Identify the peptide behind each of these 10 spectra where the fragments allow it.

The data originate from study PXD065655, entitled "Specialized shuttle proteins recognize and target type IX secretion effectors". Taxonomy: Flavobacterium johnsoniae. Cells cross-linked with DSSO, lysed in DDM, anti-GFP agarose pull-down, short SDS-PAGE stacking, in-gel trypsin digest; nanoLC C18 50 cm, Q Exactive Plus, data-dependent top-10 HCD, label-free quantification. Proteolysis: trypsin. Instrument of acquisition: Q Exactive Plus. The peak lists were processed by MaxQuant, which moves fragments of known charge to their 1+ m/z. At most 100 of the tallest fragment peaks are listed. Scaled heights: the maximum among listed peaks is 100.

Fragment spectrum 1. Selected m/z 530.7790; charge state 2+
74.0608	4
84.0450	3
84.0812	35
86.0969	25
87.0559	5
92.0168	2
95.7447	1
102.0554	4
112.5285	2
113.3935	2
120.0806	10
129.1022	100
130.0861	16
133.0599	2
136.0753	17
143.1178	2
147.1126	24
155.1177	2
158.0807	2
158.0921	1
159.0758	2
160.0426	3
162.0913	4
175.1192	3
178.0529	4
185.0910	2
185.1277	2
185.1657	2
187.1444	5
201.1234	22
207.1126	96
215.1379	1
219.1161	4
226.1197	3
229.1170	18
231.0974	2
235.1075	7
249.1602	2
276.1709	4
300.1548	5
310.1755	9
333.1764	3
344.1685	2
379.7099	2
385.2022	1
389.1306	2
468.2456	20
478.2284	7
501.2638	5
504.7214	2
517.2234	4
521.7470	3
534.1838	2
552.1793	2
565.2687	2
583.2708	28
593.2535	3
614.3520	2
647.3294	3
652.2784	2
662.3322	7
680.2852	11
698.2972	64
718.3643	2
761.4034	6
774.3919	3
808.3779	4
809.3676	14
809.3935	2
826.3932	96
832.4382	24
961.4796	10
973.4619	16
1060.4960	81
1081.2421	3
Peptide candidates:
1) VEAVS[Formyl]LTGEK: about even
2) VEAVSLT[Formyl]GEK: less likely
Measured neutral mass: 1059.543 Da
What each peak is for the first candidate:
147.1126,y(1) +K
333.1764,y(3) +GE
662.3322,y(6) +S[Formyl]LT
761.4034,y(7) +V
832.4382,y(8) +A
961.4796,y(9) +E
229.1170,b(2) +VE
300.1548,b(3) +A
129.1022,y(1)-18
130.0861,y(1)-17
201.1234,a(2)
74.0608,imm. T
84.0450,imm. E-18
84.0812,imm. K-17
86.0969,imm. L/I
102.0554,imm. E

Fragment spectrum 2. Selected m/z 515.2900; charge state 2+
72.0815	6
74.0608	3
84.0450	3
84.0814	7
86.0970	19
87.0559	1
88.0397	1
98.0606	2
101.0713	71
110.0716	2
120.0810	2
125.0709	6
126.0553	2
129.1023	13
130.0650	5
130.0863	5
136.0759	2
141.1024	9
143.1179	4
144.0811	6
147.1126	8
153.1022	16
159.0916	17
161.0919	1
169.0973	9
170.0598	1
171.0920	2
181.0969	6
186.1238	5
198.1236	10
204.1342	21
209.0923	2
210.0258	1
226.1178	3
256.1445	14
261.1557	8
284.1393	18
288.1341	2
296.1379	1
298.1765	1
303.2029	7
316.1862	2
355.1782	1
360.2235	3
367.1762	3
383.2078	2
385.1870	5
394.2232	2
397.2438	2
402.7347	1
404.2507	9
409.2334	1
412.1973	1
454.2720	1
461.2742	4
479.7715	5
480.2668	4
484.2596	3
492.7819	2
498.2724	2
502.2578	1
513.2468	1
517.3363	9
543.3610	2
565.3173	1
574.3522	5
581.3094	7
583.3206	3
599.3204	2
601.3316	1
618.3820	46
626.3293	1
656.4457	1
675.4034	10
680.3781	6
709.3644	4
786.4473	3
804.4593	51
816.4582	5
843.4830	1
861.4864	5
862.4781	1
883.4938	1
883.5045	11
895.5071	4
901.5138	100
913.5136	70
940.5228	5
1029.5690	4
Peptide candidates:
1) [Carbamidomethyl]-APWTLTVGK: more likely than not
Measured neutral mass: 1028.565 Da
What each peak is:
147.1126,y(1) +K
204.1342,y(2) +G
303.2029,y(3) +V
404.2507,y(4) +T
517.3363,y(5) +L
618.3820,y(6) +T
804.4593,y(7) +W
402.7347,y(7)^2
901.5138,y(8) +P
226.1178,b(2) +[Carbamidomethyl]-AP
412.1973,b(3) +W
513.2468,b(4) +T
626.3293,b(5) +L
129.1023,y(1)-18
130.0863,y(1)-17
186.1238,y(2)-18
786.4473,y(7)-18
394.2232,y(7)-17^2
883.5045,y(8)-18
709.3644,b(6)-18
101.0713,a(1)
198.1236,a(2)
1029.5690,parent
256.1445,PW-28 internal
284.1393,PW internal
288.1341,WT internal
298.1765,TLT-18 internal
316.1862,TLT internal
367.1762,PWT-18 internal
385.1870,PWT internal
498.2724,PWTL internal
599.3204,PWTLT internal
72.0815,imm. V
74.0608,imm. T
84.0814,imm. K-17
86.0970,imm. L/I
159.0916,imm. W

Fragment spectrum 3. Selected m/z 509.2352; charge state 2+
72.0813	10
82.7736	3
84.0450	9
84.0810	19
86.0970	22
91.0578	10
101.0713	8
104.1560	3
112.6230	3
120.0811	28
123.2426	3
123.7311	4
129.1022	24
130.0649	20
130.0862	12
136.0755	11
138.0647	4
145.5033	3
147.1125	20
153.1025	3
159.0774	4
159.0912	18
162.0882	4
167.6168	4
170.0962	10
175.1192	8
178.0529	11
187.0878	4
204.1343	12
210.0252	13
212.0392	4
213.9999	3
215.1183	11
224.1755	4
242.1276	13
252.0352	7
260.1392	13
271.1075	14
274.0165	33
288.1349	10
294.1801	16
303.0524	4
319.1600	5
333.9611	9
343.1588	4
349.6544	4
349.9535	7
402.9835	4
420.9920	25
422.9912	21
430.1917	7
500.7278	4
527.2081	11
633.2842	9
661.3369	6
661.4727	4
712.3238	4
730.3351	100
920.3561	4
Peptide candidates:
1) WTPGEQN[Deamidated]GK: almost certain
Error: -0.5 ppm
Measured neutral mass: 1016.456 Da
Residues the ladder does not order: W1-T2, G4-Q6
What each peak is:
147.1125,y(1) +K
204.1343,y(2) +G
319.1600,y(3) +N[Deamidated]
633.2842,y(6) +GEQ
730.3351,y(7) +P
288.1349,b(2) +WT
129.1022,y(1)-18
130.0862,y(1)-17
430.1917,y(4)-17
712.3238,y(7)-18
260.1392,a(2)
527.2081,PGEQN[Deamidated] internal
84.0450,imm. E-18
84.0810,imm. K-17
101.0713,imm. Q
159.0912,imm. W

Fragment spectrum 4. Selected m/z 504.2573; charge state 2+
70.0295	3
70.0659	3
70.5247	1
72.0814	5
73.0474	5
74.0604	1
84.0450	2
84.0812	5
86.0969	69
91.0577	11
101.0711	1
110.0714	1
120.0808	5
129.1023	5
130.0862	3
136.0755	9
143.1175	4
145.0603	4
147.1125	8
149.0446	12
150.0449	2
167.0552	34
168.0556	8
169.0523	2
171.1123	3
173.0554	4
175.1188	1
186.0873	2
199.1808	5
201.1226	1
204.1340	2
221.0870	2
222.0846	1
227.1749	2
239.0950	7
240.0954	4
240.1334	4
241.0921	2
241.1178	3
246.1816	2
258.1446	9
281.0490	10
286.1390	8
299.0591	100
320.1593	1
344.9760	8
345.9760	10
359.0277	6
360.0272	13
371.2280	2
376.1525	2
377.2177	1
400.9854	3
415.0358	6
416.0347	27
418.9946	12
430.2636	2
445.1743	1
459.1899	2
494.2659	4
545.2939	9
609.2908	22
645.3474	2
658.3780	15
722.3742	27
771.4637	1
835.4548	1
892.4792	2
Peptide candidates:
1) N[Deamidated]GLLDM[Oxidation]TVK: almost certain
Error: -0.4 ppm
Measured neutral mass: 1006.500 Da
Residues the ladder does not order: M6-T7
What each peak is:
147.1125,y(1) +K
246.1816,y(2) +V
494.2659,y(4) +M[Oxidation]T
609.2908,y(5) +D
722.3742,y(6) +L
835.4548,y(7) +L
892.4792,y(8) +G
173.0554,b(2) +N[Deamidated]G
286.1390,b(3) +L
129.1023,y(1)-18
130.0862,y(1)-17
430.2636,y(4)-64
545.2939,y(5)-64
658.3780,y(6)-64
771.4637,y(7)-64
145.0603,a(2)
258.1446,a(3)
376.1525,LDM[Oxidation] internal
72.0814,imm. V
74.0604,imm. T
84.0812,imm. K-17
86.0969,imm. L/I

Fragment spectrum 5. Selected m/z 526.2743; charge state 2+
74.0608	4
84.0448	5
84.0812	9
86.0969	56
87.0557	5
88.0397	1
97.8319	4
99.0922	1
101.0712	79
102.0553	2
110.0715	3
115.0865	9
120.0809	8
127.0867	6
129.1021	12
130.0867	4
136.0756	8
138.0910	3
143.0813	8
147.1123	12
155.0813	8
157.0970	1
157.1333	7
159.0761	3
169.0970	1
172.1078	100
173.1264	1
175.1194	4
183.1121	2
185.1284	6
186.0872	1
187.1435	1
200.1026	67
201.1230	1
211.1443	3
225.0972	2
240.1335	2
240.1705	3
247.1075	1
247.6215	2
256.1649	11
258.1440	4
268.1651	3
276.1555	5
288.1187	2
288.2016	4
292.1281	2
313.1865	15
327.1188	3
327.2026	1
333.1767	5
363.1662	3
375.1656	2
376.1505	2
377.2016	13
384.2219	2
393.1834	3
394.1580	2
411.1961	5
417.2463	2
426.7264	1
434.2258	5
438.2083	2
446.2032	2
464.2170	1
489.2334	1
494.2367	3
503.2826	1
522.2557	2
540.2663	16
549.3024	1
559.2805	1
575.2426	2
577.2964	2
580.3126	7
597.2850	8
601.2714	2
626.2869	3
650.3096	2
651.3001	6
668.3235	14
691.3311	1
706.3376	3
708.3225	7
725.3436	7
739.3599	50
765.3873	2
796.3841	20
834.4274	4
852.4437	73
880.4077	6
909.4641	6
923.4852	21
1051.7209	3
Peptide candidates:
1) [Carbamidomethyl]-AALAQYTEK: highly likely
Error: -0.5 ppm
Measured neutral mass: 1050.534 Da
Residues the ladder does not order: none
What each peak is:
147.1123,y(1) +K
276.1555,y(2) +E
377.2016,y(3) +T
540.2663,y(4) +Y
668.3235,y(5) +Q
739.3599,y(6) +A
852.4437,y(7) +L
426.7264,y(7)^2
923.4852,y(8) +A
200.1026,b(2) +[Carbamidomethyl]-AA
313.1865,b(3) +L
384.2219,b(4) +A
129.1021,y(1)-18
130.0867,y(1)-17
258.1440,y(2)-18
522.2557,y(4)-18
650.3096,y(5)-18
651.3001,y(5)-17
834.4274,y(7)-18
101.0712,a(1)
172.1078,a(2)
157.1333,AL-28 internal
185.1284,AL internal
256.1649,ALA internal
292.1281,QY internal
363.1662,AQY internal
376.1505,YTE-18 internal
394.1580,YTE internal
74.0608,imm. T
84.0448,imm. E-18
84.0812,imm. K-17
86.0969,imm. L/I
102.0553,imm. E
136.0756,imm. Y

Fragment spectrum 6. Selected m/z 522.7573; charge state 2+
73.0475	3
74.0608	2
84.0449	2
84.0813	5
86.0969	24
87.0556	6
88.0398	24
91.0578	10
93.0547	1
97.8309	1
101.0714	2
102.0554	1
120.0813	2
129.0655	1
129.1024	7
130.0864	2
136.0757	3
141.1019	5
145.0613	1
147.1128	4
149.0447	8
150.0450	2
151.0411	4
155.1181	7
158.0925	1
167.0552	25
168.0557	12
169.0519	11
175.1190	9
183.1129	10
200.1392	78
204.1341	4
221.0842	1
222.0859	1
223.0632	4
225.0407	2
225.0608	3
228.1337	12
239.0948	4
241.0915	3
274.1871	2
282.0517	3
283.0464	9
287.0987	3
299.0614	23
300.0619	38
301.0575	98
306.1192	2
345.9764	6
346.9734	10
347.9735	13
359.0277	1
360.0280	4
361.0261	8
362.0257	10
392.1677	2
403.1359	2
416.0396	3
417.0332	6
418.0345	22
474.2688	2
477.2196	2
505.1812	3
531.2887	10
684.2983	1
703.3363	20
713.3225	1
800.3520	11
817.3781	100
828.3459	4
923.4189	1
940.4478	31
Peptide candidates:
1) NIND[Carbamidomethyl]GEAVR: more likely than not
Measured neutral mass: 1043.500 Da
What each peak is:
175.1190,y(1) +R
274.1871,y(2) +V
474.2688,y(4) +EA
531.2887,y(5) +G
703.3363,y(6) +D[Carbamidomethyl]
817.3781,y(7) +N
228.1337,b(2) +NI
158.0925,y(1)-17
800.3520,y(7)-17
87.0556,a(1)
200.1392,a(2)
84.0449,imm. E-18
86.0969,imm. L/I
102.0554,imm. E

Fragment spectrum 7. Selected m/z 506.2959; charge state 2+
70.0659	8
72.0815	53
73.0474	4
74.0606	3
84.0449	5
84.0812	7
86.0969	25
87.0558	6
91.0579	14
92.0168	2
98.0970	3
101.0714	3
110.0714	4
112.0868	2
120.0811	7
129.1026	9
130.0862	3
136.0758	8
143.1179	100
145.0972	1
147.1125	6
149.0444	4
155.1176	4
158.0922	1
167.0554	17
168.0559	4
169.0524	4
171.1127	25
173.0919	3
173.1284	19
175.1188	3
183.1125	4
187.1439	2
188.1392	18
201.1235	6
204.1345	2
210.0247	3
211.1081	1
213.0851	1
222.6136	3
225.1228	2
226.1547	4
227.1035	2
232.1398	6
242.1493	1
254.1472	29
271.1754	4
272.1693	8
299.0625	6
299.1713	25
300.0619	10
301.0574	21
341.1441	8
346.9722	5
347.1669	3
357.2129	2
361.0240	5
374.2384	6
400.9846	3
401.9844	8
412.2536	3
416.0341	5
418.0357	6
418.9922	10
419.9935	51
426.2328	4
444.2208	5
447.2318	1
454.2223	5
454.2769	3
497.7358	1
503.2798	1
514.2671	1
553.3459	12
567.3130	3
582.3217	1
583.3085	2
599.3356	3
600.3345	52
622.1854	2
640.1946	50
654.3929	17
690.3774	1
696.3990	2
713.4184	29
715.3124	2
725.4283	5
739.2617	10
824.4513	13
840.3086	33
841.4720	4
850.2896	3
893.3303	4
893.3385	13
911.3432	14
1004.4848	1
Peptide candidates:
1) [Carbamidomethyl]-LQIPENIK: highly likely
Error: +1.2 ppm
Measured neutral mass: 1010.577 Da
Residues the ladder does not order: N6-I7
What each peak is:
147.1125,y(1) +K
374.2384,y(3) +NI
503.2798,y(4) +E
600.3345,y(5) +P
713.4184,y(6) +I
357.2129,y(6)^2
841.4720,y(7) +Q
171.1127,b(1) +[Carbamidomethyl]-L
299.1713,b(2) +Q
412.2536,b(3) +I
129.1026,y(1)-18
130.0862,y(1)-17
582.3217,y(5)-18
583.3085,y(5)-17
824.4513,y(7)-17
143.1179,a(1)
271.1754,a(2)
341.1441,PEN internal
70.0659,imm. P
84.0449,imm. E-18
84.0812,imm. K-17
86.0969,imm. L/I
87.0558,imm. N
101.0714,imm. Q

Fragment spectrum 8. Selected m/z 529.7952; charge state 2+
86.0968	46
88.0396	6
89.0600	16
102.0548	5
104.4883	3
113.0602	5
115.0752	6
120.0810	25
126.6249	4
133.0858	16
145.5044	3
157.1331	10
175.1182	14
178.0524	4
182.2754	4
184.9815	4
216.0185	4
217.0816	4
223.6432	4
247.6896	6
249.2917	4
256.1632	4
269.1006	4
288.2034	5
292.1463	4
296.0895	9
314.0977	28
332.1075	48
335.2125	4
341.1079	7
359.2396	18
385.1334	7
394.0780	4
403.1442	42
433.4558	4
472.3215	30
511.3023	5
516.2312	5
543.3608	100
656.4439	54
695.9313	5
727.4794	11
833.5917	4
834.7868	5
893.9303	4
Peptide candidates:
1) [Formyl]-TSDAIALALR: more likely than not
2) TS[Formyl]DAIALALR: less likely
Measured neutral mass: 1057.576 Da
What each peak is for the first candidate:
175.1182,y(1) +R
288.2034,y(2) +L
359.2396,y(3) +A
472.3215,y(4) +L
543.3608,y(5) +A
656.4439,y(6) +I
727.4794,y(7) +A
217.0816,b(2) +[Formyl]-TS
332.1075,b(3) +D
403.1442,b(4) +A
516.2312,b(5) +I
314.0977,b(3)-18
385.1334,b(4)-18
102.0548,a(1)
256.1632,AIA internal
86.0968,imm. L/I
88.0396,imm. D

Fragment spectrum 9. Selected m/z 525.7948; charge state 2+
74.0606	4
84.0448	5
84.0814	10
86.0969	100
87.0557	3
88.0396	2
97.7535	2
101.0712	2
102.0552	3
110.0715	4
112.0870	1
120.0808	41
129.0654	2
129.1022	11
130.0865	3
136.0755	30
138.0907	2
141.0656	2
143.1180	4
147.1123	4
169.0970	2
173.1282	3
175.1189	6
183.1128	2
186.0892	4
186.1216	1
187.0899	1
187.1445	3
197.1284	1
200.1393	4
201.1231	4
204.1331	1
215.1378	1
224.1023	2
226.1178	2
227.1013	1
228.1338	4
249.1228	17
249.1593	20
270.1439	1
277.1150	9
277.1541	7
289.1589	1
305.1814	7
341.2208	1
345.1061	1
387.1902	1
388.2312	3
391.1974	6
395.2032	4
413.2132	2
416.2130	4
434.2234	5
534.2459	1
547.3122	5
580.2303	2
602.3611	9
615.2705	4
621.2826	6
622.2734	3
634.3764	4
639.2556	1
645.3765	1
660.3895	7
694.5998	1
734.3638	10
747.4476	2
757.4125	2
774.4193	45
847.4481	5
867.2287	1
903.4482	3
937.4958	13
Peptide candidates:
1) IYNLIETGK: almost certain
Error: -0.6 ppm
Measured neutral mass: 1049.575 Da
Residues the ladder does not order: none
What each peak is:
147.1123,y(1) +K
204.1331,y(2) +G
305.1814,y(3) +T
434.2234,y(4) +E
547.3122,y(5) +I
660.3895,y(6) +L
937.4958,y(8) +YN
277.1541,b(2) +IY
391.1974,b(3) +N
847.4481,b(7)
129.1022,y(1)-18
130.0865,y(1)-17
186.1216,y(2)-18
416.2130,y(4)-18
757.4125,y(7)-17
249.1593,a(2)
200.1393,NL-28 internal
228.1338,NL internal
74.0606,imm. T
84.0448,imm. E-18
84.0814,imm. K-17
86.0969,imm. L/I
87.0557,imm. N
102.0552,imm. E
136.0755,imm. Y

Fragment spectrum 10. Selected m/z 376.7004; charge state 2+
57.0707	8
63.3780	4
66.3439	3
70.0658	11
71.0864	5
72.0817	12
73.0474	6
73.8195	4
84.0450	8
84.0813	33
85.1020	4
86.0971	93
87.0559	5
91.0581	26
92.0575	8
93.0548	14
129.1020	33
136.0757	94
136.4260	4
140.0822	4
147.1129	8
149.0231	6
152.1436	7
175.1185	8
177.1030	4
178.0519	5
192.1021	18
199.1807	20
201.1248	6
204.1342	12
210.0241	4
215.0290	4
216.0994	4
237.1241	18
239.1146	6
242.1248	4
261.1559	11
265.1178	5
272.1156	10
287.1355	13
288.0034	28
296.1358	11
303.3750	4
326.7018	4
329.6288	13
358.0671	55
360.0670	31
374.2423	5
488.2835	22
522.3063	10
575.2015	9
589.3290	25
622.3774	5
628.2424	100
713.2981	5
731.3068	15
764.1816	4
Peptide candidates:
1) YTNLGGK: highly likely
Error: -0.3 ppm
Measured neutral mass: 751.386 Da
Residues the ladder does not order: none
What each peak is:
147.1129,y(1) +K
204.1342,y(2) +G
261.1559,y(3) +G
374.2423,y(4) +L
488.2835,y(5) +N
589.3290,y(6) +T
265.1178,b(2) +YT
129.1020,y(1)-18
237.1241,a(2)
84.0813,imm. K-17
86.0971,imm. L/I
87.0559,imm. N
136.0757,imm. Y